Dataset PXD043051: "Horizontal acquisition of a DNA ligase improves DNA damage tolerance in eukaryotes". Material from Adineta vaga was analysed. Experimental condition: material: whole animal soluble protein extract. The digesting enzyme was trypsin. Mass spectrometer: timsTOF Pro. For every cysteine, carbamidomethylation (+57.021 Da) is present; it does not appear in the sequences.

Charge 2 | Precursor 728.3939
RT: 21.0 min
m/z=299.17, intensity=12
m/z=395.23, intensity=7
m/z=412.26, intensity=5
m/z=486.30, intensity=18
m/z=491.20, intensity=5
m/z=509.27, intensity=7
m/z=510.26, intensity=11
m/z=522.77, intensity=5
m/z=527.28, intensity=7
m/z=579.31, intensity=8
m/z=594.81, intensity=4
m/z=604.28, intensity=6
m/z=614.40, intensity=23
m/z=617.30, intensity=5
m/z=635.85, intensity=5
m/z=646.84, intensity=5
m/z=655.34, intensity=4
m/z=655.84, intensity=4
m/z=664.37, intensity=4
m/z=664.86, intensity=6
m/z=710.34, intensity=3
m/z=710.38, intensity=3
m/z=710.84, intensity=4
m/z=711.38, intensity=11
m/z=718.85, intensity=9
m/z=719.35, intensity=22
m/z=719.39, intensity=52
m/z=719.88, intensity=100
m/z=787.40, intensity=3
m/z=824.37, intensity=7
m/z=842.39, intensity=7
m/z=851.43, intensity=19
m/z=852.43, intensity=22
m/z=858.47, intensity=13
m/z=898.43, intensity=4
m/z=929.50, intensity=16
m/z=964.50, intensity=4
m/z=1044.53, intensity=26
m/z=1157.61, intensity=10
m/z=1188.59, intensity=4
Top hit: QGLLDAEDKPNKK 99%
Precursor mass error: +0.2 ppm
Backbone bonds with an ion: 9 of 12
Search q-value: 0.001
Precursor neutral mass: 1454.773 Da
Stretches of unproven order: E7-D8, P10-K12
Fragment annotation: {"486.30": "y4", "614.40": "y5", "858.47": "y7", "929.50": "y8", "1044.53": "y9", "522.77": "y9^2+", "1157.61": "y10", "579.31": "y10^2+", "635.85": "y11^2+", "664.37": "y12^2+", "299.17": "b3", "412.26": "b4", "527.28": "b5", "842.39": "b8", "655.34": "b12^2+", "655.84": "y12-17^2+", "395.23": "b4-17", "509.27": "b5-18", "510.26": "b5-17", "710.34": "b7-17", "824.37": "b8-18", "719.39": "precursor-18^2+", "719.88": "precursor-17^2+"}